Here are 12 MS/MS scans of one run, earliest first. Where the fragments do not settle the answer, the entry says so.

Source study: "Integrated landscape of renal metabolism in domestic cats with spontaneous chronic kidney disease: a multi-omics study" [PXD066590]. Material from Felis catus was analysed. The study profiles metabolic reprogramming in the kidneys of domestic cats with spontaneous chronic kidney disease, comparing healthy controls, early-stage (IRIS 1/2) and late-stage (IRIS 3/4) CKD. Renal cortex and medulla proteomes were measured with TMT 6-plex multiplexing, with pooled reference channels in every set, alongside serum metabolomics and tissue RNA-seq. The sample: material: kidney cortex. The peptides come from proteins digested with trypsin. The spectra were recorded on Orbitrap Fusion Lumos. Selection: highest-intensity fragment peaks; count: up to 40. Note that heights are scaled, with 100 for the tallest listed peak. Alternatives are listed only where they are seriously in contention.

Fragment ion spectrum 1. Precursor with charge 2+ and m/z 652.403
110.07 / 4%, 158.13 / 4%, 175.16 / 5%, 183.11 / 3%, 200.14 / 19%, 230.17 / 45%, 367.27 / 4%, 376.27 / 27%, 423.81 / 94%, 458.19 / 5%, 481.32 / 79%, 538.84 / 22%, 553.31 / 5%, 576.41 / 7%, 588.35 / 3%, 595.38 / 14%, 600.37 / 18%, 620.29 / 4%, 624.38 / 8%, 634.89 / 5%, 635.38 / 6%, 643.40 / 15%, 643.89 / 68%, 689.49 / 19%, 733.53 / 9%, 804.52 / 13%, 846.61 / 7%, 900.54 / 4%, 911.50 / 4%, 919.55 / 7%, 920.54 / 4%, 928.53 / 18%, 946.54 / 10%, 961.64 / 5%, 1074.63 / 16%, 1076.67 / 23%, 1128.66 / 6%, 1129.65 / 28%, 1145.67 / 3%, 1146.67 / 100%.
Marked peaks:
mz,ion
200.14,a2
230.17,intact tag
376.27,y1
458.19,b4
481.32,y4++
538.84,y5++
643.40,precursor-H2O++
643.89,precursor-NH3++
733.53,y2
846.61,y3
900.54,a6
911.50,b6-NH3
928.53,b6
961.64,y4
1076.67,y5
Plausible peptides:
  INDDLK[TMT6plex]K[TMT6plex] (prob. 98%)
Modifications: a TMT 6/10/11-plex tag on K6 and a TMT 6/10/11-plex tag on K7
Monoisotopic mass: 1302.7913 Da
Backbone bonds with an ion: 5 of 6
Species: Felis catus
Precursor neutral mass: 1302.791 Da

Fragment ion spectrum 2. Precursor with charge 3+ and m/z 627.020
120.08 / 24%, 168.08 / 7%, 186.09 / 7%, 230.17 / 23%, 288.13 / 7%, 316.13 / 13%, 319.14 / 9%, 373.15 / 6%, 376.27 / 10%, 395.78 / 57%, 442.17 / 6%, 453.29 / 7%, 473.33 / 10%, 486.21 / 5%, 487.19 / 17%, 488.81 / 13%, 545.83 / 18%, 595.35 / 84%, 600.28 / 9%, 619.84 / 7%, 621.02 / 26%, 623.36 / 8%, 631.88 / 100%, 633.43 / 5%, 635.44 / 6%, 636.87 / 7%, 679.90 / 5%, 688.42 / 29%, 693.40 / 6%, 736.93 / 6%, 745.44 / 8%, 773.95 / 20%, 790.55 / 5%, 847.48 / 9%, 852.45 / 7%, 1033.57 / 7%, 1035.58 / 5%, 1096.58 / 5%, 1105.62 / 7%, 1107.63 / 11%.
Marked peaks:
mz,ion
120.08,Imm-F
168.08,b2-H2O
186.09,b2
230.17,intact tag
316.13,b3-NH3
319.14,internal FGN
373.15,b4-NH3
376.27,y1
395.78,y3++
453.29,y4++
486.21,b5-H2O
487.19,b5-NH3
488.81,y5++
545.83,y6++
600.28,b6-NH3
621.02,precursor-H2O+++
623.36,y8-NH3++
631.88,y8++
679.90,y9-NH3++
688.42,y9++
736.93,y10-NH3++
745.44,y10++
773.95,y11++
790.55,y3
847.48,y12++
Plausible peptides:
  QGFGNIATNADGK[TMT6plex]K[TMT6plex] (prob. 99%)
Modifications: a TMT 6/10/11-plex tag on K13 and a TMT 6/10/11-plex tag on K14
Monoisotopic mass: 1878.0365 Da
Backbone bonds with an ion: 10 of 13
Species: Felis catus
Precursor neutral mass: 1878.038 Da

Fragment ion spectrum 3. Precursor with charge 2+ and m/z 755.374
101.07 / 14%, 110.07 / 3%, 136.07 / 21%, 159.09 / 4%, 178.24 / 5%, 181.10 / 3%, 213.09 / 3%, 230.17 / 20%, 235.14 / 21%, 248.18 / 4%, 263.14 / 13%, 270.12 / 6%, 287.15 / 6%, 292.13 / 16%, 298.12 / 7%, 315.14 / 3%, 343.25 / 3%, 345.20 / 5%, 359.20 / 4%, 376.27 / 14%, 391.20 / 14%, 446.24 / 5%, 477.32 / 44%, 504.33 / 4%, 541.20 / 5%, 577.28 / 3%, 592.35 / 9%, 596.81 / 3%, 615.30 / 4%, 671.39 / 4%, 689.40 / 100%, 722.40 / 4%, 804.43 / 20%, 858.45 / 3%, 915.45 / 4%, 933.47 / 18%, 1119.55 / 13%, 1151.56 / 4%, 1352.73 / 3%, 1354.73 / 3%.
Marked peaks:
mz,ion
101.07,Imm-Q
136.07,Imm-Y
159.09,Imm-W
213.09,internal DP
230.17,intact tag
235.14,a2
263.14,b2
287.15,internal QW-CO
292.13,internal YQ
315.14,internal QW
376.27,y1
391.20,b3
477.32,y2
577.28,b4
592.35,y3
615.30,y8-H2O++
671.39,y4-H2O
689.40,y4
804.43,y5
915.45,y6-H2O
933.47,y6
1119.55,y7
Plausible peptides:
  VYQWEDPDTK[TMT6plex] (prob. 99%)
Modifications: a TMT 6/10/11-plex tag on K10
Monoisotopic mass: 1508.7350 Da
Backbone bonds with an ion: 8 of 9
Species: Felis catus
Precursor neutral mass: 1508.733 Da

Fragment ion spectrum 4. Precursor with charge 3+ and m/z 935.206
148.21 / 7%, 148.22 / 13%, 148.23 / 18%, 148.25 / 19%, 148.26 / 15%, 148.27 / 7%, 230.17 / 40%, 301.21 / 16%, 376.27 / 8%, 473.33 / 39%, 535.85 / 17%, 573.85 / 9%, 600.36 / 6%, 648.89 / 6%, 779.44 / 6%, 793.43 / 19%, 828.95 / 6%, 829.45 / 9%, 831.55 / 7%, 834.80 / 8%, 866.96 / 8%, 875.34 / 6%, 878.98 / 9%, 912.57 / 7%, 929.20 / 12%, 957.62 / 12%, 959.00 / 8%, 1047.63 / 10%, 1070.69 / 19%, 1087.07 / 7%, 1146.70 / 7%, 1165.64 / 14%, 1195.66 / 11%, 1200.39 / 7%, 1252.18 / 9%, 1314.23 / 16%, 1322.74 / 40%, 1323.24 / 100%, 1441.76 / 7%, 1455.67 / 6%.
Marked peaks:
mz,ion
230.17,intact tag
301.21,b1
376.27,y1
473.33,y2
535.85,b6++
573.85,y6++
600.36,b4
648.89,b8++
793.43,b10++
828.95,b11++
829.45,b11++ M+1
834.80,y16+++
866.96,y11++
929.20,precursor-NH3+++
957.62,b5
1047.63,y5
1070.69,b6
1146.70,y6
1165.64,b15++
Plausible peptides:
  [TMT6plex]-AIGEK[TMT6plex]LPEC[Carbamidomethyl]EAVC[Carbamidomethyl]GK[TMT6plex]PK[TMT6plex] with an M+1 precursor (prob. 99%)
Modifications: a TMT 6/10/11-plex tag on the N-terminus, a TMT 6/10/11-plex tag on K5, carbamidomethylation on C9, carbamidomethylation on C13, a TMT 6/10/11-plex tag on K15 and a TMT 6/10/11-plex tag on K17
Monoisotopic mass: 2801.5955 Da
Backbone bonds with an ion: 10 of 16
Precursor neutral mass: 2802.596 Da (M+1 peak)

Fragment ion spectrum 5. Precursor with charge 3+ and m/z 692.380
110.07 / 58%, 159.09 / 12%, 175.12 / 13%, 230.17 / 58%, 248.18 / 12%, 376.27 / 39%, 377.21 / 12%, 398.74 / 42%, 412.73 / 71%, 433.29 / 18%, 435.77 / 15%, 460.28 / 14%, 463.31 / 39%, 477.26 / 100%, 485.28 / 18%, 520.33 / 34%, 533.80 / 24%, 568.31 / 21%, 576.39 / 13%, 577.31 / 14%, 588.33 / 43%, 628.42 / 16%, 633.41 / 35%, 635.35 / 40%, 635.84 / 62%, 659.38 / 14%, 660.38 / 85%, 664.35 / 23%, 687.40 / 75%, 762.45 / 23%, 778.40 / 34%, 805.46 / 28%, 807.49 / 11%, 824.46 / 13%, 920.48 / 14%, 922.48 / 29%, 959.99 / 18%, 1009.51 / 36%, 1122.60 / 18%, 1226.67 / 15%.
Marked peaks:
mz,ion
159.09,Imm-W
230.17,intact tag
376.27,y1
433.29,y2
485.28,b7++
520.33,y3
635.35,y4
635.84,b9++
664.35,b10++
778.40,b12++
805.46,y6
920.48,y7
Plausible peptides:
  [TMT6plex]-NRPTSIAWDGLDSGK[TMT6plex] (prob. 75%)
  anything else (prob. 25%)
Precursor neutral mass: 2074.118 Da

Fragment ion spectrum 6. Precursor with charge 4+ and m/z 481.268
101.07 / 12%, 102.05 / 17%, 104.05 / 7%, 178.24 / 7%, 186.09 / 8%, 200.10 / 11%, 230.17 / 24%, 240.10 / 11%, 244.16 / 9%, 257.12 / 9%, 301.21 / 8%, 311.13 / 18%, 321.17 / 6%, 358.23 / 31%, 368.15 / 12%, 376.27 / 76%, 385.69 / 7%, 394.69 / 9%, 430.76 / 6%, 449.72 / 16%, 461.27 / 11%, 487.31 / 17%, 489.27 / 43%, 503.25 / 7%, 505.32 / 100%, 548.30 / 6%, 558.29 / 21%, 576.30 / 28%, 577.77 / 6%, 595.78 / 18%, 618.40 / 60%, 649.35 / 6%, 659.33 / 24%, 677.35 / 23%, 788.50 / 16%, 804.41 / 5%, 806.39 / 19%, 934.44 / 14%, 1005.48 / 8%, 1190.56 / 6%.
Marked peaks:
mz,ion
101.07,Imm-Q
102.05,Imm-E
104.05,Imm-M
186.09,internal QG
200.10,internal QA
230.17,intact tag
244.16,y2-H2O++
257.12,internal AQG
301.21,b1
358.23,b2
376.27,y1
461.27,a3
487.31,y2-H2O
489.27,b3
505.32,y2
548.30,a4
558.29,b4-H2O
576.30,b4
618.40,y3
649.35,a5
659.33,b5-H2O
677.35,b5
788.50,y5
806.39,b6
934.44,b7
1005.48,b8
1190.56,b10
Plausible peptides:
  [TMT6plex]-AGMSTEQAQGLLEK[TMT6plex] with an M+1 precursor (prob. 99%)
Modifications: a TMT 6/10/11-plex tag on the N-terminus and a TMT 6/10/11-plex tag on K14
Monoisotopic mass: 1920.0392 Da
Backbone bonds with an ion: 13 of 13
Species: Felis catus
Precursor neutral mass: 1921.043 Da (M+1 peak)

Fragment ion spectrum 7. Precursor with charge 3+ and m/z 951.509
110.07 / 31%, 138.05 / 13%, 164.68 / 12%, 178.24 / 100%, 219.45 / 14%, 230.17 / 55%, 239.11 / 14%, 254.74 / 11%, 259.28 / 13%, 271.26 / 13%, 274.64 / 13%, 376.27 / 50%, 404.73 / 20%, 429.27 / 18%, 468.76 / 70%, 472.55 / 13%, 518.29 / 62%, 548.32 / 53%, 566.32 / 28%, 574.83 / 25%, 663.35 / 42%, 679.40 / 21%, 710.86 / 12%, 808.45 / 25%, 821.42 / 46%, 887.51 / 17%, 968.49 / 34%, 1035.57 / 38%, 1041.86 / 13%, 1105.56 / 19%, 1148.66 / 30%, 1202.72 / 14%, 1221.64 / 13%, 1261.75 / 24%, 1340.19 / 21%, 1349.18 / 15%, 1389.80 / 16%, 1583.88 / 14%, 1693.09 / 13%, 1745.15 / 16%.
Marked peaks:
mz,ion
110.07,Imm-H
230.17,intact tag
239.11,internal TH
376.27,y1
404.73,b5++
429.27,b2
468.76,b6++
518.29,b7++
548.32,y3
566.32,b3
574.83,b8++
663.35,y4
679.40,b4
808.45,b5
821.42,y6
968.49,y7
1035.57,b7
1148.66,b8
1261.75,b9
1389.80,b10
Plausible peptides:
  [TMT6plex]-AQHLEQVLLQQQTHFGTN[Deamidated]GDK[TMT6plex] with an M+1 precursor (prob. 90%)
Modifications: a TMT 6/10/11-plex tag on the N-terminus, deamidation on N18 and a TMT 6/10/11-plex tag on K21
Monoisotopic mass: 2850.5030 Da
Backbone bonds with an ion: 14 of 20
Species: Felis catus
Precursor neutral mass: 2851.505 Da (M+1 peak)

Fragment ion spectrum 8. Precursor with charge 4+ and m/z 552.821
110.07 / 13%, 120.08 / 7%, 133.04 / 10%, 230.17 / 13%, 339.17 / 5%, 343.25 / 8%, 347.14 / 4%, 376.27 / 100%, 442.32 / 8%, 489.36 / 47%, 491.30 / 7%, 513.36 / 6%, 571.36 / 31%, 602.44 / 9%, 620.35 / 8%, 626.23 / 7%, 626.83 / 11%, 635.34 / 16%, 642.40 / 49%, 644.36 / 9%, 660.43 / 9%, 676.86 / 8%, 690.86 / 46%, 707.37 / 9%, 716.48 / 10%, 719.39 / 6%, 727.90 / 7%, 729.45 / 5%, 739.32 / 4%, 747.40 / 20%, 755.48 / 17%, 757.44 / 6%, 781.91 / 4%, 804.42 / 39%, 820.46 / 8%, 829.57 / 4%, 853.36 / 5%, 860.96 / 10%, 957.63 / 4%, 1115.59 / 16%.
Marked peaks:
mz,ion
230.17,intact tag
376.27,y1
489.36,y2
571.36,b3
602.44,y3
642.40,b4
Plausible peptides:
  [TMT6plex]-EVIASTN[Deamidated]SNLIM[Oxidation]SLLK[TMT6plex] (prob. 30%)
  [TMT6plex]-EVIASTNSN[Deamidated]LIM[Oxidation]SLLK[TMT6plex] (prob. 25%)
  [TMT6plex]-EVIASTNSNLIM[Oxidation]SLLK[TMT6plex] with an M+1 precursor (prob. 5%)
  anything else (prob. 40%)
Precursor neutral mass: 2207.255 Da

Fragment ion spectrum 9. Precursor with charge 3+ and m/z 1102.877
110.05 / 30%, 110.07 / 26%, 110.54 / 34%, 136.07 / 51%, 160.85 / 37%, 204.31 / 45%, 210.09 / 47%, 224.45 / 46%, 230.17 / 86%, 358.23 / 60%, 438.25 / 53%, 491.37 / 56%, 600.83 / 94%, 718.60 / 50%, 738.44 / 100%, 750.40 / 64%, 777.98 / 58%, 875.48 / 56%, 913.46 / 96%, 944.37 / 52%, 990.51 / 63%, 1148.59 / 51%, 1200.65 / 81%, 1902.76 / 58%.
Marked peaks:
mz,ion
136.07,Imm-Y
230.17,intact tag
358.23,b1
438.25,y5++
600.83,y8++
738.44,y4
750.40,b5
875.48,y5
913.46,b6
990.51,y6
1200.65,y8
Plausible peptides:
  [TMT6plex]-QATYGYYLGNPEEFQDPLDHNTFK[TMT6plex] with an M+1 precursor (prob. 90%)
Modifications: a TMT 6/10/11-plex tag on the N-terminus and a TMT 6/10/11-plex tag on K24
Monoisotopic mass: 3304.6083 Da
Backbone bonds with an ion: 7 of 23
Species: Felis catus
Precursor neutral mass: 3305.609 Da (M+1 peak)

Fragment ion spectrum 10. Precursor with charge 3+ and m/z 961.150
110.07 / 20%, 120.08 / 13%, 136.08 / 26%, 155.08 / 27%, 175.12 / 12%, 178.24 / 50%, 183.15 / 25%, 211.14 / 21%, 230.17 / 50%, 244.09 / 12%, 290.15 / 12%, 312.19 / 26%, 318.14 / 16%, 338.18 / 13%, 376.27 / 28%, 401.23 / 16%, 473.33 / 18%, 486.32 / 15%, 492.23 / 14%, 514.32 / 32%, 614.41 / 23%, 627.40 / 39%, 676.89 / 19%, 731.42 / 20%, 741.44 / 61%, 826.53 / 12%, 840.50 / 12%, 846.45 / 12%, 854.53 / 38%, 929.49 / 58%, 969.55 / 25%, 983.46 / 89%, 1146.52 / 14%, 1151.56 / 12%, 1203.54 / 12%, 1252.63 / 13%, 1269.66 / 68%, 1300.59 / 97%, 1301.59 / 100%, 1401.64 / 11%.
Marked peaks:
mz,ion
136.08,Imm-Y
155.08,internal PG
175.12,y1
183.15,internal PL-CO
211.14,internal PL
230.17,intact tag
244.09,internal NE
312.19,internal PLT
318.14,internal PGY
338.18,y2
401.23,b2
486.32,a3
492.23,y8++
514.32,b3
627.40,b4
741.44,b5
826.53,a6
854.53,b6
969.55,b7
983.46,y8
1146.52,y9
1203.54,y10
1252.63,b11-NH3
1269.66,b11
1300.59,y11
1301.59,y11 M+1
1401.64,y12
Plausible peptides:
  [TMT6plex]-GNILNLN[Deamidated]GAGDPLTPGYPANEYAYR with an M+1 precursor (prob. 90%)
Modifications: a TMT 6/10/11-plex tag on the N-terminus and deamidation on N7
Monoisotopic mass: 2879.4293 Da
Backbone bonds with an ion: 14 of 24
Species: Felis catus
Precursor neutral mass: 2880.428 Da (M+1 peak)

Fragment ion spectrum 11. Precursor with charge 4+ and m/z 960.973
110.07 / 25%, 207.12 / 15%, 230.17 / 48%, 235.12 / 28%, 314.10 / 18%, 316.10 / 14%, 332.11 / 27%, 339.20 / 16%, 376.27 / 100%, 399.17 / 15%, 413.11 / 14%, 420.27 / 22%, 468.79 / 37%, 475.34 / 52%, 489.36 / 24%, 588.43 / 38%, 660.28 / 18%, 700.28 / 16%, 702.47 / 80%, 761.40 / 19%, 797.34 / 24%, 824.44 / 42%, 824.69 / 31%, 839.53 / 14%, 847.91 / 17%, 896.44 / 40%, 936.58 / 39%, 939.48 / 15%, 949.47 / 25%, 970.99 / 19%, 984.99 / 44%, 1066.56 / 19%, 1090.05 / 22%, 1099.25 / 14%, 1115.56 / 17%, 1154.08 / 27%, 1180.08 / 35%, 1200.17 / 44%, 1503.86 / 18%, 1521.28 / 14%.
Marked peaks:
mz,ion
110.07,Imm-H
230.17,intact tag
339.20,internal PLQ
376.27,y1
489.36,y2
761.40,b6
949.47,b17++
984.99,b18++
1090.05,b20++
1154.08,b21++
Plausible peptides:
  [TMT6plex]-SSQSAALLGVTDHGPSC[Carbamidomethyl]APLQMFTEEEM[Oxidation]MIK[TMT6plex] with an M+1 precursor (prob. 25%)
  [TMT6plex]-SSQSAALLGVTDHGPSC[Carbamidomethyl]APLQMFTEEEMM[Oxidation]IK[TMT6plex] with an M+1 precursor (prob. 20%)
  [TMT6plex]-SSQSAALLGVTDHGPSC[Carbamidomethyl]APLQM[Oxidation]FTEEEMMIK[TMT6plex] with an M+1 precursor (prob. 10%)
  anything else (prob. 45%)
Precursor neutral mass: 3839.863 Da (M+1 peak)

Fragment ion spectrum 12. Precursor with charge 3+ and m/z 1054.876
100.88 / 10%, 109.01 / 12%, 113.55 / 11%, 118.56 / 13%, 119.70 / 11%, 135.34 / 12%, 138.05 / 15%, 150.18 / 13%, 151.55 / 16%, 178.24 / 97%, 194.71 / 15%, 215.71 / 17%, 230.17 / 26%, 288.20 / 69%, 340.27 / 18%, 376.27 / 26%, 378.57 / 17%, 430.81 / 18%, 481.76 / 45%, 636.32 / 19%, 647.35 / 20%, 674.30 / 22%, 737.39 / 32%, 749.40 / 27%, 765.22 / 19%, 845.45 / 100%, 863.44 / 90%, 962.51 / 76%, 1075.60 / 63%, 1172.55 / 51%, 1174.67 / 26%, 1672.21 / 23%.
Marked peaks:
mz,ion
230.17,intact tag
288.20,y2
636.32,b4
647.35,y5
749.40,b5
845.45,y7
863.44,b6
962.51,b7
1075.60,b8
1172.55,y10
1174.67,b9
Plausible peptides:
  [TMT6plex]-EYGGLNVLVNNAGIAFQPDDPTPFDIR with an M+1 precursor (prob. 90%)
Modifications: a TMT 6/10/11-plex tag on the N-terminus
Monoisotopic mass: 3160.6032 Da
Backbone bonds with an ion: 10 of 26
Species: Felis catus
Precursor neutral mass: 3161.606 Da (M+1 peak)